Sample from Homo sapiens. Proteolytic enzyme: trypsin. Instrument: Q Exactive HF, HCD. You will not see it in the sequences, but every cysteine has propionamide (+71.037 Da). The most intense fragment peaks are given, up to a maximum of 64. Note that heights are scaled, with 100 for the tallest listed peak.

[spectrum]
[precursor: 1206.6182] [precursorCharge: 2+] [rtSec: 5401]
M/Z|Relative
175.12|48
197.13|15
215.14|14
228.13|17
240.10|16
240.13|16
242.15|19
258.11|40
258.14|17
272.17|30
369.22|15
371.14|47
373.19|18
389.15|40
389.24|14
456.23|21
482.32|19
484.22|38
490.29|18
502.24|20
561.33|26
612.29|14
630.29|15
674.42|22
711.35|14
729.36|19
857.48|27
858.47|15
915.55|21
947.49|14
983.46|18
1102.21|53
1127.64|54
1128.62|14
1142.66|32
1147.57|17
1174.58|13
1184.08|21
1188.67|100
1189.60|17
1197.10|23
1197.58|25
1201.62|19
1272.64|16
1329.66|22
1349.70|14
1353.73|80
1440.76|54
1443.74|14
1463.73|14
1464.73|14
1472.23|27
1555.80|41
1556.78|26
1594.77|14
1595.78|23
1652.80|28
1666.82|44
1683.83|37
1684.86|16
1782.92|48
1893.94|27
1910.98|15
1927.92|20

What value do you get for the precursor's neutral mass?
With 1.00728 as the proton mass, (m/z − 1.00728) × 2 = 2411.222 Da.

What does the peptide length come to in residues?
21 residues in total.

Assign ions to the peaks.
mz,ion
389.24,y3 +LEK
490.29,y4 +T
561.33,y5 +A
915.55,y8 +QLL
1127.64,y10 +PD
1353.73,y12 +PE
1440.76,y13 +S
1555.80,y14 +D
1683.83,y15 +Q
1782.92,y16 +V
1910.98,y17 +Q
258.11,b2 +EQ
389.15,b3 +M
502.24,b4 +I
630.29,b5 +Q
729.36,b6 +V
258.14,y2-H2O
1666.82,y15-NH3
1893.94,y17-NH3
947.49,y17-NH3^2+
240.10,b2-H2O
371.14,b3-H2O
484.22,b4-H2O
612.29,b5-H2O
711.35,b6-H2O
1197.58,precursor-H2O^2+
197.13,TL-H2O internal
215.14,TL internal
228.13,QV internal
242.15,IQ internal
373.19,QMI internal

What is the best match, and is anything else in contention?
EQMIQVQDSPEPDQLLATLEK [high]

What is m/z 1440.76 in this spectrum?
m/z 1440.76 is labelled y13, which refers to the last 13 residues (SPEPDQLLATLEK), charge 1+.